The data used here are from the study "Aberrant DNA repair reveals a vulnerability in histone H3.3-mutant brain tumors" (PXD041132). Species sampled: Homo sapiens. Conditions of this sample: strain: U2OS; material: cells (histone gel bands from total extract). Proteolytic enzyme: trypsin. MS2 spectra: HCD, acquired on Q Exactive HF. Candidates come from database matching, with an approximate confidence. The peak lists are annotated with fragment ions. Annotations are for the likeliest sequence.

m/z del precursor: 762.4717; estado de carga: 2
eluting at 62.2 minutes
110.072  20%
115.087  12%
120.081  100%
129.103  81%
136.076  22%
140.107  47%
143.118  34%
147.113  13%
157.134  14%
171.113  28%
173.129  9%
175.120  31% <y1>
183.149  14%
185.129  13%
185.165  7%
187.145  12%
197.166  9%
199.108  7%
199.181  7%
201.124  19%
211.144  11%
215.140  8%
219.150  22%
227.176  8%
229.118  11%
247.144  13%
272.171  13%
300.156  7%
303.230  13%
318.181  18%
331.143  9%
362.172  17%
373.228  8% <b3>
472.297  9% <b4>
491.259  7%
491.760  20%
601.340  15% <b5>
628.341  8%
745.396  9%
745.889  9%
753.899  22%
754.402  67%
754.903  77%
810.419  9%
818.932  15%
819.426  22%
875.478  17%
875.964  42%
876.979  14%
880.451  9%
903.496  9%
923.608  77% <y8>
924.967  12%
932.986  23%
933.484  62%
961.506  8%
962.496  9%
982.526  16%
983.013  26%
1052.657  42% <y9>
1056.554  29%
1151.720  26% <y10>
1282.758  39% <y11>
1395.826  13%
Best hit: KLMVEPLQAILIR
Match probability: 99%
Modified residues: none
Formula: C70H126N18O17S
Monoisotopic mass: 1522.9269 Da
Mass error: +1.3 ppm
Protein match: Cullin-2 (CUL2, Q13617)
Protein positions: 149-161
Residues the ladder does not order: K1-L2, P6-I12